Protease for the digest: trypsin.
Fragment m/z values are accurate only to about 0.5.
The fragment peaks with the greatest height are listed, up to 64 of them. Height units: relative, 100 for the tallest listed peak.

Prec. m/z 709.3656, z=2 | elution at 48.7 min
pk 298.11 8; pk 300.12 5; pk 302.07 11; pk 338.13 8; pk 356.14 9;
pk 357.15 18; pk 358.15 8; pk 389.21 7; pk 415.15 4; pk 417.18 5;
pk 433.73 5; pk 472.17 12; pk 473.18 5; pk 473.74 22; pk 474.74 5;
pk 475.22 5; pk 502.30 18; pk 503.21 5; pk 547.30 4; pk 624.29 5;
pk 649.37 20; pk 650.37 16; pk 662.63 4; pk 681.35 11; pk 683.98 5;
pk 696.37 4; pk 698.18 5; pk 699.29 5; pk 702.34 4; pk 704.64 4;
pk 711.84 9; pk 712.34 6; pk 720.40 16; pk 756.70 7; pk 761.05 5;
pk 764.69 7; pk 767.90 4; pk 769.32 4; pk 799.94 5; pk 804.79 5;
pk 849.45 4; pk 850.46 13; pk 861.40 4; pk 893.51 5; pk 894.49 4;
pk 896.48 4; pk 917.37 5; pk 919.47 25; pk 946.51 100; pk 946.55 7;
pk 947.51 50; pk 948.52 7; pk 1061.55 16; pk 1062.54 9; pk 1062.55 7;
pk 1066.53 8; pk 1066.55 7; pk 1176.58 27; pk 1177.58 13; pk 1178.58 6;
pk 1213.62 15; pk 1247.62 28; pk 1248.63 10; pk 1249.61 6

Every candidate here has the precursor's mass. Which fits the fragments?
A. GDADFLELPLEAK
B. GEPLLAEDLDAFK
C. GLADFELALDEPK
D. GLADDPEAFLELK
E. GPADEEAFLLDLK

Answer D: GLADDPEAFLELK. Ion types: b and y; matched: 2 for A, 0 for B, 5 for C, 15 for D and 2 for E.

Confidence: 0.99
Assignments:
389.21 → y3
502.30 → y4
649.37 → y5
720.40 → y6
849.45 → y7
946.51 → y8
473.74 → y8++
1061.55 → y9
1176.58 → y10
1247.62 → y11
624.29 → y11++
357.15 → b4
472.17 → b5
698.18 → b7
769.32 → b8
702.34 → y6-H2O
473.18 → b5 isotope
503.21 → y4 isotope
1062.54 → y9 isotope
1177.58 → y10 isotope
1248.63 → y11 isotope